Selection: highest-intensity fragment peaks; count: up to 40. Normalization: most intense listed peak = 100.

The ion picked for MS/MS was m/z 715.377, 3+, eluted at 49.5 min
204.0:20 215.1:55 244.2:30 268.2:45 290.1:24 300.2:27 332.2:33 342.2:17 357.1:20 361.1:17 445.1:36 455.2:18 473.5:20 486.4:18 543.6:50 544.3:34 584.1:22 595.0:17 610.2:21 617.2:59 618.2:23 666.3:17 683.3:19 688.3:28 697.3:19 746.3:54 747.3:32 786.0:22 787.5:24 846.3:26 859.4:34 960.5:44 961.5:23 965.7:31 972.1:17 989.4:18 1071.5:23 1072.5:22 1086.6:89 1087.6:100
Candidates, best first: {"NGQAGLAAYIVPSDVNTNALR": "fairly high"}
Modifications: none
Calculated monoisotopic mass: 2143.1022 Da
Backbone bonds with an ion: 9 of 20
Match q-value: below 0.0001
Protein: Plipastatin synthase subunit A (ppsA, P39845)
Peak labels:
b3	300.2
y3-NH3 or b8^2	342.2
y4-H2O	455.2
y10^2	543.6
b8-NH3	666.3
b8	683.3
y6	688.3
b16^2	786.0
y7	787.5
b9	846.3
y16^2	859.4
y9	989.4
y10	1086.6

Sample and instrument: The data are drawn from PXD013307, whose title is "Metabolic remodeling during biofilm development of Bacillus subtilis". Organism of origin: Bacillus subtilis subsp. subtilis NCIB 3610 = ATCC 6051 = DSM 10. Proteins were digested with trypsin. The fragmentation method was HCD. Expect fragment mass errors of up to 0.5 m/z.